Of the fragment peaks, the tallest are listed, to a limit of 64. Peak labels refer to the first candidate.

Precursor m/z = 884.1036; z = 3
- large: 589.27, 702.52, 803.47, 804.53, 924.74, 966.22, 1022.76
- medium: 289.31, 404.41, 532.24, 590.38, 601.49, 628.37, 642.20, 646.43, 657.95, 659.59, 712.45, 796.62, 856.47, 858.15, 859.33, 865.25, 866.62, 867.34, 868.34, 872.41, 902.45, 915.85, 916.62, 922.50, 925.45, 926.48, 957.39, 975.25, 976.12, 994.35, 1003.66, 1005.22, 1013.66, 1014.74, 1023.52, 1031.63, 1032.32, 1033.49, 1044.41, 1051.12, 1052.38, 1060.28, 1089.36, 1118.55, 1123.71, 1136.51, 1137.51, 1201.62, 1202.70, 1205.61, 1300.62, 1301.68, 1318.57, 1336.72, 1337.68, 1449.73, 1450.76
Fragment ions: y2+ 289.31 | y3+ 404.41 | y5+ 532.24 | y6+ 589.27 | y6+ isotope 590.38 | y12++ 601.49 | b7-H2O+ 628.37 | b7+ 646.43 | y13++ 657.95 | y7+ 702.52 | y8+ 803.47 | y8+ isotope 804.53 | y17++ 865.25 | b18-H2O++ 915.85 | b9+ 922.50 | b18++ 924.74 | b19-H2O++ 966.22 | b19++ 975.25 | y19-H2O++ 994.35 | y10-NH3+ 1013.66 | y10-NH3+ isotope 1014.74 | b20-H2O++ 1022.76 | b20++ 1031.63 | b21-H2O++ 1051.12 | b21++ 1060.28 | b11-H2O+ 1118.55 | b11+ 1136.51 | b11+ isotope 1137.51 | y12+ 1201.62 | y12+ isotope 1202.70 | b12-H2O+ 1205.61 | b13+ 1336.72 | b13+ isotope 1337.68 | b14+ 1449.73 | b14+ isotope 1450.76
Putative IDs: {"ESGDGTVFETLSILGNNITIGGADNR": "firm"}
PTMs: none
Calculated mass: 2649.2882 Da
Error: +0.3 ppm
Cleavages seen: 11 of 25

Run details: Organisms in this study: Bathymodiolus thermophilus and Bathymodiolus azoricus. Conditions of this sample: material: gill tissue. Enzymatic digestion was performed using trypsin. MS2 resolution: low (0.5 m/z tolerance).